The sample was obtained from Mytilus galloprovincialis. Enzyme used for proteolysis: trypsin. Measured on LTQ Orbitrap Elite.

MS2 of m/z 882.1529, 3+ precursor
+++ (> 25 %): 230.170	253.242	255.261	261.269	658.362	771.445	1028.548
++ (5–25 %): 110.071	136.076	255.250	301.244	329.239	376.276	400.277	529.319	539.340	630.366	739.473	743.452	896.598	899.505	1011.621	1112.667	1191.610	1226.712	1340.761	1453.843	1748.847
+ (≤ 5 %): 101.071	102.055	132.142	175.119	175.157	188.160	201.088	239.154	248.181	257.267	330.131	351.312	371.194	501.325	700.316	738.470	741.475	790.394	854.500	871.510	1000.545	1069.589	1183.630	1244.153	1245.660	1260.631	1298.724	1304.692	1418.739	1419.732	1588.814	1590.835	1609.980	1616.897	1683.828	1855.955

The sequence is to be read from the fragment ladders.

A neutral mass of 2643.437 Da follows from the precursor at m/z 882.1529 with charge 3+.

Reading the y ions from the C-terminus, with water plus a proton (19.018) as the start:
y1 376.276: +357.258 = K(+229.16)
y2 539.340: +163.064 = Y
y3 896.598: +357.258 = K(+229.16)
y4 1011.621: +115.023 = D
y5 1112.667: +101.046 = T
y6 1226.712: +114.045 = N
y7 1340.761: +114.049 = N
y8 1453.843: +113.082 = L/I
y9 1616.897: +163.054 = Y
Taking the last y ion from MH+ leaves 1027.55 = a gap, not read here

b ions: N-terminus first, starting mass one proton (1.007):
b1 329.239: +328.232 = V with the terminal +229.16
b2 400.277: +71.038 = A
b3 529.319: +129.042 = E
b4 658.362: +129.043 = E
b5 771.445: +113.083 = L/I
b6 899.505: +128.060 = Q
b7 1028.548: +129.043 = E
b8 1191.610: +163.062 = Y
b9 1304.692: +113.082 = L/I
b10 1418.739: +114.047 = N
b ion 1748.847: +330.108 = a gap, not read here
Mass difference, last b ion to MH+ minus H2O: 877.59 = a gap, not read here

The peptide comes out as (tmt)-VAEELQEYLNNTDK(tmt)YK(tmt), calculated mass 2643.436 Da. The masses do not tell L from I, so that choice is not read from the ladders.

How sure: very high, 99%
Ions assigned:
mz,ion
101.071,Q immonium
102.055,E immonium
136.076,Y immonium
201.088,int AE
230.170,whole tag
301.244,a1+
329.239,b1+
330.131,int AEE
371.194,int ELQ
376.276,y1+
400.277,b2+
501.325,a3+
529.319,b3+
539.340,y2+
630.366,a4+
658.362,b4+
743.452,a5+
771.445,b5+
871.510,a6+
896.598,y3+
899.505,b6+
1011.621,y4+
1028.548,b7+
1112.667,y5+
1191.610,b8+
1226.712,y6+
1304.692,b9+
1340.761,y7+
1418.739,b10+
1453.843,y8+
1616.897,y9+
1748.847,b13+